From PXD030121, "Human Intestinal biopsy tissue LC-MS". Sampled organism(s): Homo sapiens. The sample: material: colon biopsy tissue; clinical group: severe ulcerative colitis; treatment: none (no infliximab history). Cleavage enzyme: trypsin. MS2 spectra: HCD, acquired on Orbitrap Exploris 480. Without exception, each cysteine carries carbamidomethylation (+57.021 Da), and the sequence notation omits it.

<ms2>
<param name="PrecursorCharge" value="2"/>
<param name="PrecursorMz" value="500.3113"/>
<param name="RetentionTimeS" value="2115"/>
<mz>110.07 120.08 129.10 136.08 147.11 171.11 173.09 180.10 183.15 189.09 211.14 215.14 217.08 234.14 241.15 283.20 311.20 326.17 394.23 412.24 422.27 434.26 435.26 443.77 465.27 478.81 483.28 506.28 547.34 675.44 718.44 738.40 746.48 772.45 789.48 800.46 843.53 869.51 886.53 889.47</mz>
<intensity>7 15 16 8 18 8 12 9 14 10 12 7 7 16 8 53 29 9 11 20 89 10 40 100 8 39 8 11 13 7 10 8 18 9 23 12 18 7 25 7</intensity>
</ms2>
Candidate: LPAK[Carbamyl]LSISK, highly likely, 90%
Calculated mass: 998.6124 Da | Precursor mass error: -4.4 ppm | Intensity explained: 42% | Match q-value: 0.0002 | Taxon: Homo sapiens | Precursor neutral mass: 998.608 Da | Order taken from the database: S6-I7
Explained peaks: 147.11 y1; 234.14 y2; 434.26 y4; 547.34 y5; 718.44 y6; 789.48 y7; 886.53 y8; 443.77 y8^2; 211.14 b2; 129.10 y1-H2O; 772.45 y7-NH3; 869.51 y8-NH3; 435.26 y8-NH3^2; 183.15 a2